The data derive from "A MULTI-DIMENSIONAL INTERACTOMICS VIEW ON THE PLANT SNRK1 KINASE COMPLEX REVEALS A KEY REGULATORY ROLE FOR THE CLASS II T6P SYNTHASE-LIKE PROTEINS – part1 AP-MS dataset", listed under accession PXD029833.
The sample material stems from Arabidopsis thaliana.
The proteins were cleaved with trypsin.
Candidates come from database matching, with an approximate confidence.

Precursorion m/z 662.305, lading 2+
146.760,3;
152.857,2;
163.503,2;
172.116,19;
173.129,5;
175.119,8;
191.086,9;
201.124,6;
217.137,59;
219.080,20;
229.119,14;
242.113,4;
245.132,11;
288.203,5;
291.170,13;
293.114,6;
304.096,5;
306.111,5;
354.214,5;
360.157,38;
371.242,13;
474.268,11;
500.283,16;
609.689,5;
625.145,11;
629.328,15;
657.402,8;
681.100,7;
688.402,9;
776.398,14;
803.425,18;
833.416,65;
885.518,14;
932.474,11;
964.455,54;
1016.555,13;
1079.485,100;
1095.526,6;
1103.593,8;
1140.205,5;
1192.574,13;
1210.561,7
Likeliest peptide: MLDMGFEEPVR
Match probability: 0.99
Formula: C57H90N14O18S2
Monoisotopic mass: 1322.5999 Da
Matched intensity: 66%
Observed mass: 1322.595 Da
Residues whose order the peaks leave open: P9-V10
Annotated peaks: 1079.485 = y9, 833.416 = y7, 217.137 = a2, 964.455 = y8, 360.157 = b3, 500.283 = y4, 629.328 = y5, 776.398 = y6, 229.119 = int LD, 371.242 = y3, 1192.574 = y10, 245.132 = b2, 175.119 = y1, 201.124 = int LD-CO, 354.214 = y3-NH3, 304.096 = int DMG
Probable co-eluting peptide: M(ox)ASMIDQLQLR, 2+, precursor 661.33. Ions: 219.080 = b2, 288.203 = y2, 306.111 = b3, 657.402 = y5, 885.518 = y7, 1016.555 = y8, 1103.593 = y9